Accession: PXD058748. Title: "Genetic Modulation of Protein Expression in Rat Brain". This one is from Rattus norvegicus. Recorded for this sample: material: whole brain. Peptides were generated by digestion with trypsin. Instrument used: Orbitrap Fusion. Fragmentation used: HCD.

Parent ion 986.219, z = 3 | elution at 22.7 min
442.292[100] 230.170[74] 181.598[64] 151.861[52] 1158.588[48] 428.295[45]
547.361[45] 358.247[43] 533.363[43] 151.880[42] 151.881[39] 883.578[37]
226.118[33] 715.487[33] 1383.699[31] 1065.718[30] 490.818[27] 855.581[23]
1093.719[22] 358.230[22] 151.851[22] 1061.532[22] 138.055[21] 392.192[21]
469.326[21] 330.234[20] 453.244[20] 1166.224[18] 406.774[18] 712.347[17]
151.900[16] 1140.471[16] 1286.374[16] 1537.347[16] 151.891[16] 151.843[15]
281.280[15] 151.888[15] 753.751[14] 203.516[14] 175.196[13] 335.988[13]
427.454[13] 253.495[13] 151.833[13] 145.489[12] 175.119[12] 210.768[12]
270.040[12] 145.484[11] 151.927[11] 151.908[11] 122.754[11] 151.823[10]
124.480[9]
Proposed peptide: (tmt)-QK(tmt)PAPLPPAGSAPQPSSSQQIQQR [90%]
Modifications: a TMT 6/10/11-plex tag on the N-terminus and a TMT 6/10/11-plex tag on K2; Molecular formula: C123[13C]8H216N36[15N]2O39; Calculated monoisotopic mass: 2955.6296 Da; Matched intensity: 46%; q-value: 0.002; Observed mass: 2955.635 Da; Order not shown by the fragments: P7-A12, P13-Q14, S16-Q23
Labelled peaks: 442.292 [b4++], 230.170 [cleaved tag], 1158.588 [y10], 547.361 [b6++], 358.247 [b2++], 883.578 [b4], 226.118 [internal-PAG], 715.487 [b2], 1383.699 [y12], 1065.718 [a6], 490.818 [b5++], 855.581 [a4], 1093.719 [b6], 358.230 [b1], 1061.532 [y9], 330.234 [a1], 406.774 [b3++], 175.119 [y1]